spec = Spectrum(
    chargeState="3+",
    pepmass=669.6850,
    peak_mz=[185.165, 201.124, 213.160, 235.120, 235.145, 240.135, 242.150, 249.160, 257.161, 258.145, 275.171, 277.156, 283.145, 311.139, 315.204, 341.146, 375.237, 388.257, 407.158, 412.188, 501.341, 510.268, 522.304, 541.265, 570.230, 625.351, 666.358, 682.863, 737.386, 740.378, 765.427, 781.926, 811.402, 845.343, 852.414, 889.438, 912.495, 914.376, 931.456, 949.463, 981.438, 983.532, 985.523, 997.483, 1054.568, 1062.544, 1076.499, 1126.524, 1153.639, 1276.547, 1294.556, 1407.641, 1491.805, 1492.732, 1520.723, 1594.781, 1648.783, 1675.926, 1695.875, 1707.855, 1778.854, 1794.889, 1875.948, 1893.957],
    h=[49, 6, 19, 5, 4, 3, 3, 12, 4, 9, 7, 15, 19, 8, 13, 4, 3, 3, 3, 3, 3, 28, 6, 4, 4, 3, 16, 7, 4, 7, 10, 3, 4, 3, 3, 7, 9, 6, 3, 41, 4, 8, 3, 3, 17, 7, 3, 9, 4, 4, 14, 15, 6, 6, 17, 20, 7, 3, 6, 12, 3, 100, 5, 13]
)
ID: LVSLDDDRTNFTELLQK (prob. 99%)
Calculated mass: 2006.0320 Da | Precursor error: +0.6 ppm | Intensity explained: 43% | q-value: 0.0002 | Protein match: Proteasome activator BLM10 (BLM10, P43583) | Protein's organism: Saccharomyces cerevisiae | Residues the ladder does not order: R8-E13, Q16-K17
Peaks accounted for: y15 (1794.889) | a2 (185.165) | y13 (1594.781) | b2 (213.160) | y16 (1893.957) | y14 (1707.855) | y2-NH3 (258.145) | y15-NH3 2+ (889.438) | y2 (275.171) | y11 2+ (682.863) | y12 2+ (740.378) | int SL (201.124) | y16-H2O (1875.948) | y2-H2O (257.161) | y4 (501.341) | y3 (388.257) | y10 2+ (625.351) | int LQ (242.150)

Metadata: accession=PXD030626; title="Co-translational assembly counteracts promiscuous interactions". The sample analysed here came from Saccharomyces cerevisiae. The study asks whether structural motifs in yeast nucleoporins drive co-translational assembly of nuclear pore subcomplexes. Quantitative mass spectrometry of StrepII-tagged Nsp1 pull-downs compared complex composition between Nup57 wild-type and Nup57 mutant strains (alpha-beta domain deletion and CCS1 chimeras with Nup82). Conditions of this sample: material: affinity pull-down eluate. Digestion of the proteins employed trypsin. Which instrument? Orbitrap Fusion Lumos. Fragments with a clear isotope pattern were recalculated as singly charged ions.